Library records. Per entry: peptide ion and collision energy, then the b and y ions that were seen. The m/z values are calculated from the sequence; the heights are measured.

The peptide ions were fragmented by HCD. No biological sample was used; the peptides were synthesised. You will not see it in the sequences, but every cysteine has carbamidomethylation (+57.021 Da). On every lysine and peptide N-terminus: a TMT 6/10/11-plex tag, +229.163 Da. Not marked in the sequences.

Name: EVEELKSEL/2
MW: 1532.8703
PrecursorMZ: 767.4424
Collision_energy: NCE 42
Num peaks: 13
359.21 100 b1
458.28 35 b2
587.32 52 b3
593.86 12 b6++
637.37 5 b7++
701.90 5 b8++
705.43 23 y4
716.37 72 b4
818.52 11 y5
829.45 27 b5
947.56 7 y6
1076.60 5 y7
1175.67 6 y8

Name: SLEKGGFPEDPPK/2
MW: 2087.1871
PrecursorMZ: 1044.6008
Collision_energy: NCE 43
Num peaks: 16
317.20 19 b1
376.28 100 y1
430.29 11 b2
473.33 68 y2
515.82 4 b6++
559.33 14 b3
570.38 65 y3
589.35 3 b7++
702.40 1 b9++
759.91 2 b10++
916.59 6 b4
973.61 6 b5
1030.63 8 b6
1177.70 4 b7
1403.79 1 b9
1518.82 3 b10

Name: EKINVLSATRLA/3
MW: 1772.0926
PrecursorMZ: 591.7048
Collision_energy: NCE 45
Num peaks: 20
203.14 7 y2
358.74 31 b2++
359.21 19 b1
359.24 6 y3
415.28 18 b3++
460.29 5 y4
472.30 100 b4++
521.84 51 b5++
531.32 10 y5
578.38 37 b6++
618.36 27 y6
621.89 26 b7++
657.41 9 b8++
707.95 12 y11++
731.44 24 y7
830.51 11 y8
943.60 6 b4
944.55 19 y9
1042.67 2 b5
1057.64 7 y10

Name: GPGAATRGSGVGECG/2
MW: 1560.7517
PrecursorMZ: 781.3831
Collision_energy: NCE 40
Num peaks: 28
236.07 100 y2
287.19 84 b1
365.11 5 y3
384.24 4 b2
420.75 17 b7++
422.13 6 y4
441.27 19 b3
449.26 5 b8++
492.77 4 b9++
512.30 50 b4
521.20 2 y5
521.29 12 b10++
570.82 6 b11++
578.22 4 y6
583.34 47 b5
599.33 9 b12++
663.85 27 b13++
684.39 26 b6
722.28 5 y8
743.87 5 b14++
840.49 2 b7
878.38 7 y9
979.43 8 y10
1050.46 10 y11
1121.50 8 y12
1178.52 8 y13
1197.65 2 b12
1275.57 36 y14

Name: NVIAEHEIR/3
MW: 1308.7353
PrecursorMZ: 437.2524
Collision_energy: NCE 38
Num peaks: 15
175.12 22 y1
277.66 27 y4++
288.20 38 y2
344.21 76 b1
377.70 2 y6++
417.25 26 y3
443.28 100 b2
447.26 2 b6++
554.30 25 y4
556.37 26 b3
627.40 16 b4
683.35 9 y5
754.38 18 y6
756.45 7 b5
867.47 2 y7

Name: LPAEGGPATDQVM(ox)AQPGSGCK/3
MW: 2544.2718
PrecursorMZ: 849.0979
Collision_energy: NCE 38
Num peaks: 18
343.25 35 b1
376.28 33 y1
417.72 16 y6++
511.34 10 b3
536.31 8 y2
593.33 17 y3
640.39 19 b4
680.36 10 y4
697.41 9 b5
737.38 17 y5
754.43 46 b6
834.43 100 y6
922.52 21 b8
1023.57 6 b9
1033.53 5 y8
1138.59 11 b10
1266.65 10 b11
1365.72 5 b12

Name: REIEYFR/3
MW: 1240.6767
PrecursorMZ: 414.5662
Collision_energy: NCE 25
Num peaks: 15
175.12 71 y1
193.64 24 b1++
243.13 8 y3++
258.16 50 b2++
314.70 12 b3++
322.19 23 y2
379.22 88 b4++
460.76 61 b5++
485.25 100 y3
515.31 30 b2
534.29 67 b6++
614.29 71 y4
727.38 28 y5
856.42 9 y6
920.50 13 b5

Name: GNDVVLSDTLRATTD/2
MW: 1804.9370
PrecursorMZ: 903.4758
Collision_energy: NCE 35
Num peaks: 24
235.09 6 y2
287.19 9 b1
401.23 8 b2
516.26 100 b3
563.28 5 y5
615.33 37 b4
676.36 4 y6
700.39 21 b11++
714.40 45 b5
735.91 4 b12++
777.41 59 y7
786.43 8 b13++
827.48 25 b6
836.96 10 b14++
892.44 5 y8
914.51 7 b7
979.47 12 y9
1029.54 32 b8
1092.55 10 y10
1130.59 6 b9
1191.62 11 y11
1243.67 4 b10
1290.69 28 y12
1405.72 3 y13